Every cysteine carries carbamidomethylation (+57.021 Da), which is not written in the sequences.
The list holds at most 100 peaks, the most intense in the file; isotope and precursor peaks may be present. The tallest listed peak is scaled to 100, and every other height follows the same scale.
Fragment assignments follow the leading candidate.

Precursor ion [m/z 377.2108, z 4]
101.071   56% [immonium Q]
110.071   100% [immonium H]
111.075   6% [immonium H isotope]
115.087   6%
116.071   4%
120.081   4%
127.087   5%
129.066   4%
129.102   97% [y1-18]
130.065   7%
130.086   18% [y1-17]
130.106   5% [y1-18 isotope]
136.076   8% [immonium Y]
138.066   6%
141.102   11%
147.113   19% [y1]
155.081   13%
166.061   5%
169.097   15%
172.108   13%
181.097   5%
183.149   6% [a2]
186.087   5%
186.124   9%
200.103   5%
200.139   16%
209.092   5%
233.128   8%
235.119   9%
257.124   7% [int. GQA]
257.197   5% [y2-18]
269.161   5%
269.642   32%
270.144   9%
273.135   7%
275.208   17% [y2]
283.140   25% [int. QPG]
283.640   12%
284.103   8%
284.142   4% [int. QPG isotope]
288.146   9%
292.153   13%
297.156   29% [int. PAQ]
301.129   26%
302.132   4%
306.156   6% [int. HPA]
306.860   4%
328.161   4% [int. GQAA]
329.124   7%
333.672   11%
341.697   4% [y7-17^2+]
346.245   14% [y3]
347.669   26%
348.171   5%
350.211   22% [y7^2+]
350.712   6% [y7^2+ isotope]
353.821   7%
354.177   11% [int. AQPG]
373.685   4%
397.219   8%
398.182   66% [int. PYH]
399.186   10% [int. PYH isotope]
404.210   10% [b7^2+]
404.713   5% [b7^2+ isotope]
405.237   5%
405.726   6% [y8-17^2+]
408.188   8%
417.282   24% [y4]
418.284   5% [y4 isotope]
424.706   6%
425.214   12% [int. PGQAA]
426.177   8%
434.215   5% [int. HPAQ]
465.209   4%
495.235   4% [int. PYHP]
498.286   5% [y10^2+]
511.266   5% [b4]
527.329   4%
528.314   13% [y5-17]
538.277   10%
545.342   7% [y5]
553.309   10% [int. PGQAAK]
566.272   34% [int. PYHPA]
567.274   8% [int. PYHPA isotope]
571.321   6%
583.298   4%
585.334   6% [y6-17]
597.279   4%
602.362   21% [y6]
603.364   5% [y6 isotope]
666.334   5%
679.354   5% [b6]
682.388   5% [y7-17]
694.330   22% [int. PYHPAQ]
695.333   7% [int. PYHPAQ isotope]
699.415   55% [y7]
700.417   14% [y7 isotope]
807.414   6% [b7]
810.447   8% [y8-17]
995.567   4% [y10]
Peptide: LPYHPAQPGQAAKK (firm, 99%)
Modified residues: none
Elemental formula: C69H108N20O18
Calculated mass: 1504.8150 Da
Error: -0.6 ppm
Share of listed intensity explained: 68%
Cleavages seen: 9 of 13
Protein: Chondroitin sulfate synthase 2 (CHPF, Q8IZ52)
Observed mass: 1504.814 Da

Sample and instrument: Sample origin: Homo sapiens. The study asks why the celiac disease associated HLA-DQ variants DQ2.5, DQ2.2 and DQ7.5 carry different disease risks by comparing the self-peptides they present. HLA-DQ molecules were affinity purified from nine EBV-transformed B-lymphoblastoid cell lines, three per DQ type, and the bound peptides were eluted. Each cell line had two biological experiments, each run in triplicate by LC-MS/MS, for label-free relative quantification and binding motif analysis. Experimental condition: strain: EBV-transformed B-lymphoblastoid cell line; material: cells; medium: RPMI with 10% fetal calf serum; extract: HLA-DQ bound peptides, anti-DQ affinity purification and acid elution; method: nano-LC C18, Q Exactive data-dependent acquisition, positive mode. Ion dissociation was performed by HCD.